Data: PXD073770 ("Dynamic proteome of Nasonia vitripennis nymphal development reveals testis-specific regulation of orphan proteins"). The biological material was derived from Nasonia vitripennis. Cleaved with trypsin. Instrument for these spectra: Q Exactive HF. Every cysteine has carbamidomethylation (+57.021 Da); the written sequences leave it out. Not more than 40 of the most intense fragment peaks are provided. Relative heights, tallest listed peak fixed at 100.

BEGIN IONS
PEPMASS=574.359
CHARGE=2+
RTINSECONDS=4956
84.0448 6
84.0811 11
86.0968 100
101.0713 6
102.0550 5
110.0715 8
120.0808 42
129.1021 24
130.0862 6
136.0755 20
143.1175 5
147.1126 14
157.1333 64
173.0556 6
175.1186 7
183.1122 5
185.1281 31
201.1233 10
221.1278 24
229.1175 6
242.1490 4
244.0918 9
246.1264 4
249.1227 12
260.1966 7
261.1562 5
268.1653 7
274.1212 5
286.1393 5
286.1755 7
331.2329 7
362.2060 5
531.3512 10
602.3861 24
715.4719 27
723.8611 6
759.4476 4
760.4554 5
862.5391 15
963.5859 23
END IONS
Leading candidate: AITFLASLALK [0.99]
Monoisotopic mass: 1146.7012 Da
Share of listed intensity explained: 80%
Bonds covered: 8 of 10
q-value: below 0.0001
Residues whose order the peaks leave open: A1-I2, S7-L8
Interpreted peaks:
* 84.0811 = imm. K-NH3
* 86.0968 = imm. L/I
* 120.0808 = imm. F
* 129.1021 = y1-H2O
* 130.0862 = y1-NH3
* 147.1126 = y1
* 157.1333 = a2
* 183.1122 = internal-SL-H2O
* 185.1281 = b2
* 201.1233 = internal-SL
* 221.1278 = internal-TF-CO
* 249.1227 = internal-TF
* 260.1966 = y2
* 268.1653 = b3-H2O
* 286.1755 = b3
* 331.2329 = y3
* 362.2060 = internal-ITF
* 531.3512 = y5
* 602.3861 = y6
* 715.4719 = y7
* 862.5391 = y8
* 963.5859 = y9